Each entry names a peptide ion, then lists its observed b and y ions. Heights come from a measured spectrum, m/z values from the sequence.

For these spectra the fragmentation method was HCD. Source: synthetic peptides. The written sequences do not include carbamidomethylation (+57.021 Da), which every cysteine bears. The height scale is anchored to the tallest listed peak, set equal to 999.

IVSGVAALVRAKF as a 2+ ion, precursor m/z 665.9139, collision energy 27
(166.0863 529) y1
(213.1598 838) b2
(294.1812 82) y2
(300.1918 110) b3
(357.2133 300) b4
(365.2183 75) y3
(367.2396 254) y6²⁺
(438.2767 72) y8²⁺
(456.2816 299) b5
(516.3217 119) y10²⁺
(519.3269 42) b11²⁺
(521.3195 135) y4
(527.3188 246) b6
(559.8376 999) y11²⁺
(598.3559 132) b7
(609.3719 228) y12²⁺
(620.3879 224) y5
(711.4399 99) b8
(733.4719 308) y6
(804.5090 445) y7
(875.5461 842) y8
(966.6095 70) b10
(974.6146 105) y9
(1031.6360 155) y10
(1037.6466 84) b11
(1118.6681 938) y11
(1165.7416 117) b12

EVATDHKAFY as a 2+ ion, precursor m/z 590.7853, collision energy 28
(182.0812 484) y1
(229.1183 459) b2
(300.1554 100) b3
(329.1496 360) y2
(401.2031 44) b4
(441.2112 182) y7²⁺
(476.7298 746) y8²⁺
(500.2484 369) b9²⁺
(526.2640 238) y9²⁺
(528.2817 184) y4
(665.3406 306) y5
(780.3675 197) y6
(781.3839 148) b7
(852.4210 233) b8
(881.4152 394) y7
(952.4523 999) y8
(999.4894 155) b9

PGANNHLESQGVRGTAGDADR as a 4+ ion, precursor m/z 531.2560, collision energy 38
(155.0815 228) b2
(175.1190 681) y1
(226.1186 136) b3
(296.1353 262) b6²⁺
(352.6774 85) b7²⁺
(361.1830 522) y3
(417.1987 69) b8²⁺
(454.2045 165) b5
(533.2314 88) y5
(537.7679 180) y11²⁺
(556.9398 136) y16³⁺
(591.2634 318) b6
(601.7972 75) y12²⁺
(604.2686 72) y6
(632.9684 104) y18³⁺
(645.3133 759) y13²⁺
(675.6546 467) y20³⁺
(705.3162 81) y7
(709.8346 999) y14²⁺
(762.3376 182) y8
(766.3766 740) y15²⁺
(833.3900 95) b8
(834.9061 214) y16²⁺

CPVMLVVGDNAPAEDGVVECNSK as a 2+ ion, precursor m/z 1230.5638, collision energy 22
(147.1128 47) y1
(357.1591 72) b3
(488.1996 106) b4
(508.2184 249) y4
(601.2836 119) b5
(637.2610 382) y5
(700.3521 562) b6
(736.3294 248) y6
(799.4205 635) b7
(892.4193 123) y8
(971.4689 253) b9
(1007.4462 112) y9
(1085.5118 202) b10
(1156.5490 693) b11
(1304.5787 999) y12
(1375.6158 112) y13
(1661.7072 364) y16
(1760.7755 130) y17

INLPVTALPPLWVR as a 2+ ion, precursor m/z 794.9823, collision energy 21
(175.1190 51) y1
(228.1343 292) b2
(341.2183 279) b3
(624.8768 507) y11²⁺
(638.3872 122) b6
(681.4188 239) y12²⁺
(767.4563 999) y6
(822.5084 348) b8
(880.5403 230) y7
(951.5775 131) y8
(1052.6251 170) y9
(1248.7463 425) y11